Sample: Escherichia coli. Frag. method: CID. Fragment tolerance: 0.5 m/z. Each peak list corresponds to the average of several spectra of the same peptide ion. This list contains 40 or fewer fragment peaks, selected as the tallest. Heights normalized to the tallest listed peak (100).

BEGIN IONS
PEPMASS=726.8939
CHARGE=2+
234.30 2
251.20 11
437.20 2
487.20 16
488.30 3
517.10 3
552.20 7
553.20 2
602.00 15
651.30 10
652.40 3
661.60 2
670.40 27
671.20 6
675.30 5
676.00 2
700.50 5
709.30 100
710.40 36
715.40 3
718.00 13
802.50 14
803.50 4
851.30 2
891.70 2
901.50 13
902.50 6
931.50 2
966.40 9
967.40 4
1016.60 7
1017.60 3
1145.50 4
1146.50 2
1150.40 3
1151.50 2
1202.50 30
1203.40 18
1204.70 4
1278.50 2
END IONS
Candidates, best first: {"LHGEDVSLDALKR": "confident, 99%"}
Mods: none
Formula: C62H105N19O21
Calculated mass: 1451.7732 Da
Share of listed intensity explained: 58%
Protein's organism: Escherichia coli
Order not shown by the fragments: A10-L11
What each peak is:
1202.50,y11
670.40,y12^2
1203.40,y11 iso1
487.20,y4
602.00,y11^2
802.50,y7
901.50,y8
718.00,precursor-H2O^2
251.20,b2
651.30,b6
966.40,b9
1016.60,y9
552.20,b5
902.50,y8 iso1
803.50,y7 iso1
1145.50,y10
967.40,b9 iso1
1017.60,y9 iso1
488.30,y4 iso1
1150.40,b11
715.40,y6
652.40,b6 iso1
553.20,b5 iso1
851.30,b8
1278.50,b12
1151.50,b11 iso1
437.20,b4
1146.50,y10 iso1